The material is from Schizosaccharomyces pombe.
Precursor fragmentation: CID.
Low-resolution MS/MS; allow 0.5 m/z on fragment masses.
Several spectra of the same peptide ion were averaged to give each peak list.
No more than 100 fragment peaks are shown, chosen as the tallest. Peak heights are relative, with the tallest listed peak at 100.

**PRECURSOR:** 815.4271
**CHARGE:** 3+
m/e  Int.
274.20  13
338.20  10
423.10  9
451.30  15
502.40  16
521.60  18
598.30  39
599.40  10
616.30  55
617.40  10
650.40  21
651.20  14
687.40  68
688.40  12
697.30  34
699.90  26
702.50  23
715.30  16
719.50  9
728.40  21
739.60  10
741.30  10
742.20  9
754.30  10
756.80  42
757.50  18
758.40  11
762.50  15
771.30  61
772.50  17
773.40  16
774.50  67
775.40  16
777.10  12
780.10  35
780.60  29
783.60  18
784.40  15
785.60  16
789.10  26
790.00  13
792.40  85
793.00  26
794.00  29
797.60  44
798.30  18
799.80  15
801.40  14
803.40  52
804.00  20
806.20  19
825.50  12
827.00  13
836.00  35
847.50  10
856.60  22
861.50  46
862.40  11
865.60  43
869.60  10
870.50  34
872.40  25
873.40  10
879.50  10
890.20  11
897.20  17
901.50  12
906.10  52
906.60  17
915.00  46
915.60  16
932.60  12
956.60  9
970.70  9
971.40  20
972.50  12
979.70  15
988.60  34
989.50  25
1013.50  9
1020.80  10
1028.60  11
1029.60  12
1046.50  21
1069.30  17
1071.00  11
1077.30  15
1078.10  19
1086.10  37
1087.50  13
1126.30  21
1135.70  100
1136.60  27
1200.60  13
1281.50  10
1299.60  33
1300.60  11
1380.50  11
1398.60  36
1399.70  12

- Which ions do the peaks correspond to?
  y2 +VR at 274.20, y4 +DL at 502.40, y6 +AN at 687.40, y7 +S at 774.50, y8 +S at 861.50, y9 +A at 932.60, y11 +GG at 1046.50, y18++ at 865.60, b6 at 715.30, b8 +GE at 901.50, b10 +SV at 1087.50, b11 +L at 1200.60, b12 +V at 1299.60, b12++ at 650.40, b13 +V at 1398.60, b13++ at 699.90, b14++ +G at 728.40, b15++ +G at 756.80, b16++ +A at 792.40, b17++ +S at 836.00, b18++ +S at 879.50, b22++ at 1086.10, b23++ +V at 1135.70, b3-H2O at 338.20, b6-H2O at 697.30, b7-H2O at 754.30, b18-H2O++ at 870.50, b4-H2O or b8++ at 451.30, b5-H2O or y5-H2O at 598.30, y5 or b5 at 616.30, b19-H2O++ or y19-H2O++ at 906.10, y19++ or b19++ at 915.00, y20++ or b9 at 988.60, b21++ or y11-NH3 at 1029.60, y6 13C at 688.40, y7 13C at 775.40, y8 13C at 862.40, b12 13C at 1300.60, b13 13C at 1399.70

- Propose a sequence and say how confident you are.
  EPELFVGESVLVVGGASSANDLVR, 0.99

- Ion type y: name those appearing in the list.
  y2, y4, y6, y7, y8, y9, y11 and y18.

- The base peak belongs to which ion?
  Ion b23++ is the peak at m/z 1135.70: the first 23 residues (EPELFVGESVLVVGGASSANDLV), charge 2+.

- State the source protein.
  Thiol-specific monooxygenase (fmo1, Q9HFE4), residues 206 to 229.

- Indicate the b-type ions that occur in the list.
  b6, b8, b10, b11, b12, b13, b14, b15, b16, b17, b18, b22 and b23.